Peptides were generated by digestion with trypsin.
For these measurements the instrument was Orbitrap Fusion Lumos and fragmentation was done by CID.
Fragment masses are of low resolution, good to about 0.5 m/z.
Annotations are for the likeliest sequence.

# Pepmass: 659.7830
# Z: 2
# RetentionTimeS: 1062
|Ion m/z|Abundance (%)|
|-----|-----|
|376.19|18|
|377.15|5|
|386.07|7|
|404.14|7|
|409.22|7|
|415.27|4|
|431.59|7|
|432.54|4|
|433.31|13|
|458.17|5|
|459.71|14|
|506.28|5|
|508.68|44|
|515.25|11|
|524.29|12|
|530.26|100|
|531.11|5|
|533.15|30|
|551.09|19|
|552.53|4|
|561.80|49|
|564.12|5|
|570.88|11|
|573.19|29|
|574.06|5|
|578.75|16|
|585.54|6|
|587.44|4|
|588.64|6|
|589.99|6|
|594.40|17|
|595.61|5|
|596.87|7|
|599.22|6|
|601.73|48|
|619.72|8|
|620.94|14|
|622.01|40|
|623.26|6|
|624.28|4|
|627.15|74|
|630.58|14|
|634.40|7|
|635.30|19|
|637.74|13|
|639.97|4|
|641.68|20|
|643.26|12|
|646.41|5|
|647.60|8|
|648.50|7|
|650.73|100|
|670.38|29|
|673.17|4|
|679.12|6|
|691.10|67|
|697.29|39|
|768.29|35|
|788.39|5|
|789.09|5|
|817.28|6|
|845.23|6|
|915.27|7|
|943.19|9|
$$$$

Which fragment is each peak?
376.19: y1 +K[TMT6plex], 433.31: y2 +G, 530.26: y3 +P, 697.29: y4 +S[Phospho], 768.29: y5 +A, 458.17: y6^2+ +M[Oxidation], 508.68: y7^2+ +T, 573.19: y8^2+ +E, 404.14: b3 +[Acetyl]-MET, 551.09: b4 +M[Oxidation], 622.01: b5 +A, 789.09: b6 +S[Phospho], 943.19: b8 +PG, 415.27: y2-18, 599.22: y4-98, 670.38: y5-98, 817.28: y6-98, 459.71: y7-98^2+, 524.29: y8-98^2+, 386.07: b3-18, 691.10: b6-98, 845.23: b8-98, 650.73: prec-18^2+, 377.15: y1 iso1, 531.11: y3 iso1

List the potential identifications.
- [Acetyl]-METM[Oxidation]AS[Phospho]PGK[TMT6plex]	confident, 99%